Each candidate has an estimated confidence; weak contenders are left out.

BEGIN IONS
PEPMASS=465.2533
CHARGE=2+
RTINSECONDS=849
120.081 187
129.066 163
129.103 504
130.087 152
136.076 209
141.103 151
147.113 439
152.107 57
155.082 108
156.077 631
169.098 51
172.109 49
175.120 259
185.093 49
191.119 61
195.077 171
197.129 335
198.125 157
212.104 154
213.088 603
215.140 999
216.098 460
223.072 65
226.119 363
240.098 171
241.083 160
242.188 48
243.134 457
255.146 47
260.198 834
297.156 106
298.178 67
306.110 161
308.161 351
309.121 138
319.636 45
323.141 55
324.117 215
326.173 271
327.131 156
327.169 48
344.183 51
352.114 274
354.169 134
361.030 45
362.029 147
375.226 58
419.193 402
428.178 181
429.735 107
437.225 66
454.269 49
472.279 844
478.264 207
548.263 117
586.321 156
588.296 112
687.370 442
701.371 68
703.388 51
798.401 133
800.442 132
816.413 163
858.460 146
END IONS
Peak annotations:
m/z 147.113: y1 +K
m/z 260.198: y2 +I
m/z 375.226: y3 +D
m/z 472.279: y4 +P
m/z 586.321: y5 +N
m/z 687.370: y6 +T
m/z 816.413: y7 +E
m/z 243.134: b2 +LE
m/z 344.183: b3 +T
m/z 129.103: y1-H2O
m/z 130.087: y1-NH3
m/z 242.188: y2-H2O
m/z 454.269: y4-H2O
m/z 798.401: y7-H2O
m/z 326.173: b3-H2O
m/z 215.140: a2
m/z 327.131: internal-NPD
m/z 428.178: internal-TNPD
Possible identities:
- LETNPDIK - 99%
Mods: none | Formula: C40H68N10O15 | Cleavages seen: 7 of 7 | Protein match: Guanine nucleotide-binding protein-like 3 (GNL3, Q9BVP2) | Residues: 92-99 | Taxon: Homo sapiens | Observed mass: 928.492 Da | Order taken from the database: none

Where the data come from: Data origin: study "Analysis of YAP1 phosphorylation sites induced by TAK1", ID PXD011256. Sampled organism(s): Homo sapiens. The sample was digested using trypsin. Fragmentation: HCD; instrument: LTQ Orbitrap Elite.